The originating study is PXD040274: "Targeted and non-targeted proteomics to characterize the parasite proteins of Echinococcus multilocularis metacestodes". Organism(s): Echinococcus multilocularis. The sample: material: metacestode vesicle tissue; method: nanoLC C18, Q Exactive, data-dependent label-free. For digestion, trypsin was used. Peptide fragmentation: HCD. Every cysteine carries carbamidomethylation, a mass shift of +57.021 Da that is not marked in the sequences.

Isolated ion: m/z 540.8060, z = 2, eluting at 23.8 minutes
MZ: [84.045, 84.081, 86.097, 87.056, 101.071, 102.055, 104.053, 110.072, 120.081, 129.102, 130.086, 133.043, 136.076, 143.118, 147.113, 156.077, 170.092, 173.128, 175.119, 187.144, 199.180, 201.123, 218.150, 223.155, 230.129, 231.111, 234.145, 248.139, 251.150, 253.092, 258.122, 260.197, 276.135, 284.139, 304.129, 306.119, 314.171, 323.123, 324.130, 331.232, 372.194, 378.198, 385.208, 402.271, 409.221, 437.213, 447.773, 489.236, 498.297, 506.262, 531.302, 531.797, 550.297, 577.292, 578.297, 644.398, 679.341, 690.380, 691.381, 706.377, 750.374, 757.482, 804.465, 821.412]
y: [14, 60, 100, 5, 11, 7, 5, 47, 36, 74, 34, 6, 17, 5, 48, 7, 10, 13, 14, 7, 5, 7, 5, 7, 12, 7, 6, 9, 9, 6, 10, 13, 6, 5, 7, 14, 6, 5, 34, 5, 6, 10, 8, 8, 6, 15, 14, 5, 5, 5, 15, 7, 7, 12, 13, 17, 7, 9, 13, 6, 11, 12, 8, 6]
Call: ADHLIEAALK (prob. 99%)
Modified residues: none
Formula: C48H81N13O15
Theoretical neutral mass: 1079.5975 Da
Error: -0.1 ppm
Explained intensity: 64%
Protein match: Glycine--tRNA ligase (EmuJ_000976400, A0A068YIR2)
Location: 211-220
Marked peaks: E-H2O immonium (84.045), K-NH3 immonium (84.081), L/I immonium (86.097), E immonium (102.055), H immonium (110.072), y1-H2O (129.102), y1-NH3 (130.086), y1 (147.113), HL-CO internal (223.155), HL internal (251.150), DH internal (253.092), y2 (260.197), b3-H2O (306.119), IEA internal (314.171), b3 (324.130), y3 (331.232), IEAA internal (385.208), y4 (402.271), a4 (409.221), b4 (437.213), y8(2+) (447.773), parent-H2O(2+) (531.797), b5 (550.297), y6 (644.398), b6 (679.341), b7 (750.374), y7 (757.482), b8 (821.412)